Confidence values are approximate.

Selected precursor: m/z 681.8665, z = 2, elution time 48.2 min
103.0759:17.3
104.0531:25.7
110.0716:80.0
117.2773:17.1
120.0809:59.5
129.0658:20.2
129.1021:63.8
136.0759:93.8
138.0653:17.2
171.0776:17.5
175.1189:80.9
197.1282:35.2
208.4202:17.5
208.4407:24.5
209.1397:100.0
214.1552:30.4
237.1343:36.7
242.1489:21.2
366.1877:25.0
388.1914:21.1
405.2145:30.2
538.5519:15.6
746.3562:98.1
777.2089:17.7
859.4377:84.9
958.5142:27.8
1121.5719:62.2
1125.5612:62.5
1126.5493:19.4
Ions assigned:
immonium M	104.0531
immonium Y	136.0759
y1	175.1189
a2	214.1552
b2	242.1489
b3-17	388.1914
b3	405.2145
y7	746.3562
y8	859.4377
y9	958.5142
y10	1121.5719
Suggested sequence: QLYVLGSPAMQR
Match confidence: fairly confident, 90%
Modifications: none | Elemental formula: C60H99N17O17S | Intensity explained: 47% | Backbone bonds with an ion: 5 of 11 | Protein's organism: Homo sapiens | Measured neutral mass: 1361.718 Da | Order not shown by the fragments: Q1-L2, G6-Q11

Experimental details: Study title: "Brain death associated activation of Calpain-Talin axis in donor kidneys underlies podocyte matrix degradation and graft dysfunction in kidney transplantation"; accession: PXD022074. Biological source: Homo sapiens. The sample: run type: fraction series; material: kidney cortex biopsy, pooled; fraction: gel slice 07. Digestion: trypsin. Tandem mass spectra were obtained on Q Exactive HF.